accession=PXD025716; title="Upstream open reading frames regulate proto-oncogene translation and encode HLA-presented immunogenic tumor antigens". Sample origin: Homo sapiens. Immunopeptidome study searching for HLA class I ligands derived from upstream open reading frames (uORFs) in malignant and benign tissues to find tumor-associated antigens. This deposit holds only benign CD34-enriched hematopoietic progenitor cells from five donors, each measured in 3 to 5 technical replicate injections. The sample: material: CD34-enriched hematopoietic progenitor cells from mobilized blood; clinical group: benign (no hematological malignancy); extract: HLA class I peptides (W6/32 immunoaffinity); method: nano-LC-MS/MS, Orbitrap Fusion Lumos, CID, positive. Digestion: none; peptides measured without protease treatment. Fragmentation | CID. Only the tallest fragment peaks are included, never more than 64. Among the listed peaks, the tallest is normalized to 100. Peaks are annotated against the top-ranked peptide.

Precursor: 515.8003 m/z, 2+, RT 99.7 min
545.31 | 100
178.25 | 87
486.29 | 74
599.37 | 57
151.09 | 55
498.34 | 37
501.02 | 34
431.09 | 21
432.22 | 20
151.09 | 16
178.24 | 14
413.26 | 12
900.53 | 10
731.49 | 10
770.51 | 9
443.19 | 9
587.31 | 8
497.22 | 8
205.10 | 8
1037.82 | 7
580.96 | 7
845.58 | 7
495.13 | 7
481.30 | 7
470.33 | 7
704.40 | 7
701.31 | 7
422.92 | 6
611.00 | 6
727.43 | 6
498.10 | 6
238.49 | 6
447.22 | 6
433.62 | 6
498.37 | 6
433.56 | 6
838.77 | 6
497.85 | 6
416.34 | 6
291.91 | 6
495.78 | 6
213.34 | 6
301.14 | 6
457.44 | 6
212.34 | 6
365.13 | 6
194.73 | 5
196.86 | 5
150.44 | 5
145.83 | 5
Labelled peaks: y1 at 205.10; y3 at 432.22; y4 at 545.31; b5 at 486.29; b6 at 599.37; b7 at 727.43
Leading candidate: STALLLQVW
Conf.: confident
Modifications: none | Precursor mass error: +0.2 ppm | Backbone bonds with an ion: 4 of 8 | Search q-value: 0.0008 | Source protein: Inversin (INVS, Q9Y283)